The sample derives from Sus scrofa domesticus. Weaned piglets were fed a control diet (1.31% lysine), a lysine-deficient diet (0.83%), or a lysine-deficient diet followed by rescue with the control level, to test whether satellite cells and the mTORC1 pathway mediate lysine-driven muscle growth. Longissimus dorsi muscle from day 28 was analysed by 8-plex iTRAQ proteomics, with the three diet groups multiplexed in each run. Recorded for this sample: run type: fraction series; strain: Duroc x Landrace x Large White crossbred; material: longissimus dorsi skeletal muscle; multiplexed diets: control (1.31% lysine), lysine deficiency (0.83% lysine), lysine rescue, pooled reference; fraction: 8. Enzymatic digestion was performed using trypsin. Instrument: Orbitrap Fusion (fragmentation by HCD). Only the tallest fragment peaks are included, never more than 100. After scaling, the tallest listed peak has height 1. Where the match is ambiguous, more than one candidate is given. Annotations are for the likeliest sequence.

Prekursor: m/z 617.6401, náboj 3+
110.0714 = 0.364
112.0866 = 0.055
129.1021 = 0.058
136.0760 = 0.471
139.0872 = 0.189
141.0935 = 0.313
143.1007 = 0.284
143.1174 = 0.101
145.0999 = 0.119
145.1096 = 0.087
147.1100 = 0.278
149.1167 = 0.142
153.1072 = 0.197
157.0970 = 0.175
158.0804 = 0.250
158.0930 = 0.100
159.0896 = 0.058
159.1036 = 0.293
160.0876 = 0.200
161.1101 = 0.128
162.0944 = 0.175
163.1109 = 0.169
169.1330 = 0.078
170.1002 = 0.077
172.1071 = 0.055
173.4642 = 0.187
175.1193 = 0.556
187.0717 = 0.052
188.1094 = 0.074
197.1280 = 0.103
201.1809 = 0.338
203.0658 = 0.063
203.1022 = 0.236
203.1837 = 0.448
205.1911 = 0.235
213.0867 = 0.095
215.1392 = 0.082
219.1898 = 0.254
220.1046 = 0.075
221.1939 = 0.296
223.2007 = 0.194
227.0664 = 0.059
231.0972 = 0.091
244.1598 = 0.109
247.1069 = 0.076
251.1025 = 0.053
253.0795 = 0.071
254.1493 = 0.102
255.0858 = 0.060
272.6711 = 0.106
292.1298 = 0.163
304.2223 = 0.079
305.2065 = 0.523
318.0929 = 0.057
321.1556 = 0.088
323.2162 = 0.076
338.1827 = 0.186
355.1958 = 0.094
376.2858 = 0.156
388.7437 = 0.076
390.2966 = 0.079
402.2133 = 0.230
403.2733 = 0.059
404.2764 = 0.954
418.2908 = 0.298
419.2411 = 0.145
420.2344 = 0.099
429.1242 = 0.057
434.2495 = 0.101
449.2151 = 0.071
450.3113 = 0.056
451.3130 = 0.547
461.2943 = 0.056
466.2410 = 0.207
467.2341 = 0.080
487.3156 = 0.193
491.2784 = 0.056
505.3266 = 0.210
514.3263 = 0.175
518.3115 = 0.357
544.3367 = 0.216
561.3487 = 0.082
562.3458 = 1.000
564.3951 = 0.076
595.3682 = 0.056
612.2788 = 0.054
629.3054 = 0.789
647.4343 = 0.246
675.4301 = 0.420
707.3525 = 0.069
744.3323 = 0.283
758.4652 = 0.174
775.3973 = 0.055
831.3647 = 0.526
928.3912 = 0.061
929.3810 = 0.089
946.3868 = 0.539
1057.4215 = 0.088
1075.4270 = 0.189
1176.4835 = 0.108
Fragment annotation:
175.12,y1
338.18,y2
466.24,y3
629.31,y4
744.33,y5
831.36,y6
946.39,y7
1075.43,y8
1176.48,y9
404.28,b1
505.33,b2
562.35,b3
675.43,b4
158.09,y1-NH3
321.16,y2-NH3
449.22,y3-NH3
612.28,y4-NH3
928.39,y7-H2O
1057.42,y8-H2O
487.32,b2-H2O
544.34,b3-H2O
758.47,b5-H2O
376.29,a1
197.13,internal LT-H2O
203.07,internal N[Deamidated]S
203.10,internal TE-CO
213.09,internal TE-H2O
215.14,internal LT
231.10,internal TE
292.13,internal YQ
318.09,internal N[Deamidated]SD
112.09,imm. R-NH3
136.08,imm. Y
Putative peptide: [iTRAQ8plex]-VTGLTEN[Deamidated]SDYQYR
Est. probability: 0.99
Modifications: an iTRAQ 8-plex tag on the N-terminus and deamidation on N7; Bond coverage: 12 of 12; Order not shown by the fragments: none